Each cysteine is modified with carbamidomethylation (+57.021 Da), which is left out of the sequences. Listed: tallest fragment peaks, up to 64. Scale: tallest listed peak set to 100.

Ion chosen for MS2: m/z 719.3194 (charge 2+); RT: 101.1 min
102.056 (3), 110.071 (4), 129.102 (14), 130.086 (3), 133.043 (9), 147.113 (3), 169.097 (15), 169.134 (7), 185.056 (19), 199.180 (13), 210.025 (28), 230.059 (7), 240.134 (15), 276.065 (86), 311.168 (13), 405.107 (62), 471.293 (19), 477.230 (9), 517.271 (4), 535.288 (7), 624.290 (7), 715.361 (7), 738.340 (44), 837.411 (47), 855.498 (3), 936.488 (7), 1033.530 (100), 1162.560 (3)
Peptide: CDEPVVNFSGGEK (prob. 0.99)
Theoretical neutral mass: 1436.6242 Da
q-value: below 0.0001
Source protein: Probable ATP-binding protein YheS (yheS, Q88RD6)
Protein positions: 424-436
Observed mass: 1436.624 Da
Order taken from the database: C1-D2, P4-V5, N7-F8, S9-E12
Assignments:
102.056 3 imm. E
110.071 4 unassigned
129.102 14 y1-H2O
130.086 3 y1-NH3
133.043 9 a1
147.113 3 y1
169.097 15 unassigned
169.134 7 unassigned
185.056 19 unassigned
199.180 13 unassigned
210.025 28 unassigned
230.059 7 unassigned
240.134 15 unassigned
276.065 86 b2
311.168 13 unassigned
405.107 62 b3
471.293 19 unassigned
477.230 9 y5
517.271 4 y10^2+
535.288 7 unassigned
624.290 7 unassigned
715.361 7 unassigned
738.340 44 y7
837.411 47 y8
855.498 3 unassigned
936.488 7 unassigned
1033.530 100 y10
1162.560 3 unassigned

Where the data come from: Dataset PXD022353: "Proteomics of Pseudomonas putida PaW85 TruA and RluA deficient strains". The sample derives from Pseudomonas putida KT2440. Protease for the digest: trypsin. Mass spectrometer used: LTQ Orbitrap XL.